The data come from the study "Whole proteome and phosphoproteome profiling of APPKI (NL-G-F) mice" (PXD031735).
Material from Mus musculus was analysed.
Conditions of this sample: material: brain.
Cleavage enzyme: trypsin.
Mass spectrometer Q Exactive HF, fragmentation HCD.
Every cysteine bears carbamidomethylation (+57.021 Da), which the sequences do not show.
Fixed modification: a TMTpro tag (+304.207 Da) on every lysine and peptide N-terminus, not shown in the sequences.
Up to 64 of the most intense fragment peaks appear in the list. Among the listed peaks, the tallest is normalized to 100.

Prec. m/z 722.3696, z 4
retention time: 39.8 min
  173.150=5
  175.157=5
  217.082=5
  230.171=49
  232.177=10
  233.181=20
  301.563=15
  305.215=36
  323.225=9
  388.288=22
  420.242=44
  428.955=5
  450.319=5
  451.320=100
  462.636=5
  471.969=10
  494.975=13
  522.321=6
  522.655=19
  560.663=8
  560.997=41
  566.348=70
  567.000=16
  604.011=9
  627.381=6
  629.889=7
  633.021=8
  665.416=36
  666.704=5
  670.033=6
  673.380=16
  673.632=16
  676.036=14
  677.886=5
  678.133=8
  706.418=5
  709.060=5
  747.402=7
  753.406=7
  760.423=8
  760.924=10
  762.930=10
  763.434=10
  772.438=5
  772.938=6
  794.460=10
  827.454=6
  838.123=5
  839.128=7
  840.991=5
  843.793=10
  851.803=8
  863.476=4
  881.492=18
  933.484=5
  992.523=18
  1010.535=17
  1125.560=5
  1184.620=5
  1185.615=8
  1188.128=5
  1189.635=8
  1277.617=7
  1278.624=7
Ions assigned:
451.320 y1+
566.348 y2+
665.416 y3+
794.460 y4+
881.492 y5+
1010.535 y6+
1125.560 y7+
420.242 b1+
428.955 b3+++
471.969 b4+++
863.476 y5-H2O+
992.523 y6-H2O+
305.215 whole tag
Peptide matches: {"DKKES[Phospho]T[Phospho]DESEVDK": "95%"}
Chemical formula: C92[13C]28H202N20[15N]8O47P2
Calculated mass: 2885.4455 Da
Explained intensity: 42%
Backbone bonds with an ion: 10 of 12
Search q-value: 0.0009
Measured neutral mass: 2885.449 Da